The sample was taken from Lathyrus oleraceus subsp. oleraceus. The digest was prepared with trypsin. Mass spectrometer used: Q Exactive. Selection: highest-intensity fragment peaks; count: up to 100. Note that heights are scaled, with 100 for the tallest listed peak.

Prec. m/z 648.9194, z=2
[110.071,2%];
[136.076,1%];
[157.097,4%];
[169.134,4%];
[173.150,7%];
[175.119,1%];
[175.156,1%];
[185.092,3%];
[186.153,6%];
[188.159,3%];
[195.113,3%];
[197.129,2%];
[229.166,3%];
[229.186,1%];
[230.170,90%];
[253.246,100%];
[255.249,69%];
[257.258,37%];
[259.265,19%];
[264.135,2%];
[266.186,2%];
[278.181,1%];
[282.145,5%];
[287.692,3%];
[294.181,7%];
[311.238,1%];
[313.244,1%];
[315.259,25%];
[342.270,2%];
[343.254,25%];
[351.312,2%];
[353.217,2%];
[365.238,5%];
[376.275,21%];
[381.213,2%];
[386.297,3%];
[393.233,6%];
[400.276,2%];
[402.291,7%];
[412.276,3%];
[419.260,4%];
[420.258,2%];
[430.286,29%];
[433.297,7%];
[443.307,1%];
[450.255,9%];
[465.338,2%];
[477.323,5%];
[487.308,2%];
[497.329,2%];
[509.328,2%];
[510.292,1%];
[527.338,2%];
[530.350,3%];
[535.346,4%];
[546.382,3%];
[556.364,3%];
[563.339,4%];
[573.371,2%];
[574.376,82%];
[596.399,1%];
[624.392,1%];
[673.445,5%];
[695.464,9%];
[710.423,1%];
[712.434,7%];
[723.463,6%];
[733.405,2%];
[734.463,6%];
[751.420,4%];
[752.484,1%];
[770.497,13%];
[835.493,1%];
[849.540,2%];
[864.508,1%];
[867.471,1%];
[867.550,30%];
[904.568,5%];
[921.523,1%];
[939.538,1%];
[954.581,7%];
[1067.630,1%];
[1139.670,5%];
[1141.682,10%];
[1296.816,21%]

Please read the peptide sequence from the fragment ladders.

Precursor neutral mass is 1295.824 Da (m/z 648.9194, charge state 2+).

Stepping through the y ions from the C-terminus, beginning from water plus a proton (19.018):
y1 376.275: +357.257 = K(+229.16)
y2 477.323: +101.048 = T
y3 574.376: +97.053 = P
y4 673.445: +99.069 = V
y5 770.497: +97.052 = P
y6 867.550: +97.053 = P
y7 954.581: +87.031 = S
Gap from the last y ion to MH+: 342.25 = L/I with the terminal +229.16

b ladder from the N-terminus, baseline proton = 1.007:
b1 343.254: +342.247 = L/I with the terminal +229.16
b2 430.286: +87.032 = S
b3 527.338: +97.052 = P
b4 624.392: +97.054 = P
b5 723.463: +99.071 = V
Difference between MH+ less water and the last b ion: 555.36 = residues left unassigned

So the match is (+229.16)-ISPPVPTK(+229.16), and its mass works out to 1295.822 Da. Telling L from I takes more than these masses.

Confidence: 0.99
Annotation: 230.170 intact tag | 264.135 internal-SPP-H2O | 282.145 internal-SPP | 294.181 internal-PPV | 315.259 a1 | 343.254 b1 | 376.275 y1 | 381.213 internal-SPPV | 402.291 a2 | 412.276 b2-H2O | 430.286 b2 | 477.323 y2 | 509.328 b3-H2O | 527.338 b3 | 556.364 y3-H2O | 574.376 y3 | 596.399 a4 | 624.392 b4 | 673.445 y4 | 695.464 a5 | 723.463 b5 | 752.484 y5-H2O | 770.497 y5 | 849.540 y6-H2O | 867.550 y6 | 954.581 y7